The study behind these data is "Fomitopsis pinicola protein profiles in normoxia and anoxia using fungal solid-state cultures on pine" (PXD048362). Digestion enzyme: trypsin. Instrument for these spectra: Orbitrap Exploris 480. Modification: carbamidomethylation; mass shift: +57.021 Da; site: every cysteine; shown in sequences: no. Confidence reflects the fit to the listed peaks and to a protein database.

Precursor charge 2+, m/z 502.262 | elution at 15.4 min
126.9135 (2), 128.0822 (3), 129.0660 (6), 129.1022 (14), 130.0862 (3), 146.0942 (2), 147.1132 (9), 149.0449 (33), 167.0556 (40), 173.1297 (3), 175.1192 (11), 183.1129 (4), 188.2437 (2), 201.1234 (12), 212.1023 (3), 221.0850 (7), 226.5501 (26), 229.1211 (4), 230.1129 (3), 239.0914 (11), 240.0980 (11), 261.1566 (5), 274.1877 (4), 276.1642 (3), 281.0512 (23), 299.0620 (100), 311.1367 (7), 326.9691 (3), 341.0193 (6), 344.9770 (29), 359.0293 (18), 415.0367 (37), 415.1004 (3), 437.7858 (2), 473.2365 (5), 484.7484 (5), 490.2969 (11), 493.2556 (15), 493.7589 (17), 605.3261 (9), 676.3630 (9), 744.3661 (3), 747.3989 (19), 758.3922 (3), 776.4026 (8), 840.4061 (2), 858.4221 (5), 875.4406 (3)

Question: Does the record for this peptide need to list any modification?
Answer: No modification to report.

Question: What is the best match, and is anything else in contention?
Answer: QQAADLTTR, very strong

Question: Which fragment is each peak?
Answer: y1 (175.1192); b2-NH3 (240.0980); y2 (276.1642); b3-NH3 (311.1367); y4 (490.2969); prec-H2O²⁺ (493.2556); prec-H2O²⁺ M+1 (493.7589); y5 (605.3261); y6 (676.3630); y7 (747.3989)

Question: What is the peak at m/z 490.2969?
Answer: Peak at m/z 490.2969, assigned y4: the last 4 residues (LTTR), charge 1+.

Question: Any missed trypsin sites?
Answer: No.

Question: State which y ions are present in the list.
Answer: y1, y2, y4, y5, y6 and y7.

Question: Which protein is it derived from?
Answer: ARM repeat-containing protein (DAEQUDRAFT_814571, A0A165LZ85, Daedalea quercina), residues 783 to 791 (other genes whose proteins hold it: 1).